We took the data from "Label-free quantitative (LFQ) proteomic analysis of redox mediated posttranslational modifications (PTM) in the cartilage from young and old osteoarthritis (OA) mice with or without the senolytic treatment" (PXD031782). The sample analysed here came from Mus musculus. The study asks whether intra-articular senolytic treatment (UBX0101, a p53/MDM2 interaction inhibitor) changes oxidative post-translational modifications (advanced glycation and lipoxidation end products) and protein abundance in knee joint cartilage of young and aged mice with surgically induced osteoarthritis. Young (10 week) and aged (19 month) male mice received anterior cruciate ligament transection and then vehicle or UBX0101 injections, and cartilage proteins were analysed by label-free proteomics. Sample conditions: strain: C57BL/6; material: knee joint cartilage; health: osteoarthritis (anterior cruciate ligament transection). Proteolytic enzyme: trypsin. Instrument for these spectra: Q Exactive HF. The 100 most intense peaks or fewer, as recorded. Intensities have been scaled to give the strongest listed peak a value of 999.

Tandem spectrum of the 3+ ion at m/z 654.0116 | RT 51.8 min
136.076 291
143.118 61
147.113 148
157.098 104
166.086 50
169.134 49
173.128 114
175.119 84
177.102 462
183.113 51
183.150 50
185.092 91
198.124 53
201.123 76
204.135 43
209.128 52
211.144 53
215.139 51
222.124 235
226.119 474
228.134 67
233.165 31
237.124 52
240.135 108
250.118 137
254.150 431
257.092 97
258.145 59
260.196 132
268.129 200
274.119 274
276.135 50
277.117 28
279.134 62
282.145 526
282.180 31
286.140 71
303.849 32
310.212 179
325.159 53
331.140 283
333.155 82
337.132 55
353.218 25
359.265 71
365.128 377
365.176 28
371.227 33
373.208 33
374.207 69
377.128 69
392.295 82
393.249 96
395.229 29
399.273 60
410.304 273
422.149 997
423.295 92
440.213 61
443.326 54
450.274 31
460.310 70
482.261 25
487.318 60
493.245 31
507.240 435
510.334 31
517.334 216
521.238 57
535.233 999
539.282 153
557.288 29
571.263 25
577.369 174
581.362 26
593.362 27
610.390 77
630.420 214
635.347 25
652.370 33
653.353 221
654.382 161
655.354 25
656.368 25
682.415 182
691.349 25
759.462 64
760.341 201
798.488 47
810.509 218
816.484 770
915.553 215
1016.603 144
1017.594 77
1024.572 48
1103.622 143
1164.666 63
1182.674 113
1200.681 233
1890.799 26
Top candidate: [+57.0215]-FC[+57.0215]GLPQPSTVGELGTVLK, probability 0.90
Mods: carbamidomethylation on the N-terminus and carbamidomethylation on C2; Elemental formula: C87H142N22O27S; Calculated mass: 1959.0135 Da; Mass error: -0.3 ppm; Explained intensity: 57%; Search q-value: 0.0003; Observed mass: 1959.013 Da
Fragment ions: 147.11 (y1) | 157.10 (VG internal) | 173.13 (TV-CO internal) | 177.10 (a1) | 183.11 (TV-H2O internal) | 183.15 (LP-CO internal) | 185.09 (PS internal) | 198.12 (PQ-CO internal) | 201.12 (TV internal) | 211.14 (LP internal) | 226.12 (PQ internal) | 240.14 (TVG-H2O internal) | 258.15 (TVG internal) | 260.20 (y2) | 268.13 (PST-H2O internal) | 286.14 (PST internal) | 331.14 (C[+57.0215]GL internal) | 337.13 (a2) | 359.27 (y3) | 365.13 (b2) | 371.23 (y7-H2O++) | 422.15 (b3) | 460.31 (y4) | 507.24 (a4) | 517.33 (y5) | 535.23 (b4) | 630.42 (y6) | 656.37 (y13-NH3++) | 759.46 (y7) | 760.34 (b6) | 816.48 (y8) | 915.55 (y9) | 1016.60 (y10) | 1103.62 (y11) | 1182.67 (y12-H2O) | 1200.68 (y12)